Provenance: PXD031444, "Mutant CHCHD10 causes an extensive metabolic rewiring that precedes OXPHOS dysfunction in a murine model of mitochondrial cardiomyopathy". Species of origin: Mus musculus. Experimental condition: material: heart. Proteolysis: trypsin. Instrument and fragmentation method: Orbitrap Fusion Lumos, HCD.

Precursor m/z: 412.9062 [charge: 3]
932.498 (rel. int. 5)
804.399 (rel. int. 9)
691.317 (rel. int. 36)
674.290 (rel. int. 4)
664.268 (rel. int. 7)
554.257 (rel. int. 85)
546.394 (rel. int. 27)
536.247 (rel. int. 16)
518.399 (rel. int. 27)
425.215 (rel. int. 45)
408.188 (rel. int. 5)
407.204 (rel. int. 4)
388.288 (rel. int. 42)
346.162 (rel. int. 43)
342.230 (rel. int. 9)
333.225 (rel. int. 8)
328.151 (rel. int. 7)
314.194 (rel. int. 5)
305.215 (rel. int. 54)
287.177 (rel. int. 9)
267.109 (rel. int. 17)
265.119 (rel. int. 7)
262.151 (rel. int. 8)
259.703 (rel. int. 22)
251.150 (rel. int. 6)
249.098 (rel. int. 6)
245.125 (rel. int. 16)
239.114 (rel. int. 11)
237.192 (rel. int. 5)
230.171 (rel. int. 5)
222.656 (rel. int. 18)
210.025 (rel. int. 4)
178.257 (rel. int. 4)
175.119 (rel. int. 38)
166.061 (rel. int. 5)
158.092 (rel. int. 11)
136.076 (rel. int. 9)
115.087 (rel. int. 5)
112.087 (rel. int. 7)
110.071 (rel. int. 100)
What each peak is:
175.119  y1
262.151  y2
425.215  y3
554.257  y4
691.317  y5
346.162  y5 2+
804.399  y6
546.394  b2
342.230  b3 2+
158.092  y1-NH3
245.125  y2-NH3
407.204  y3-H2O
408.188  y3-NH3
536.247  y4-H2O
674.290  y5-NH3
333.225  b3-H2O 2+
518.399  a2
239.114  HE-CO internal
249.098  HE-H2O internal
251.150  LH internal
267.109  HE internal
110.071  imm H
112.087  imm R-NH3
136.076  imm Y
305.215  cleaved tag
ID: K[TMTpro]LHEYSR (confidence 55%); alternatively [TMTpro]-KLHEYSR (confidence 40%)
The fragments leave the site open.
Protein's organism: Mus musculus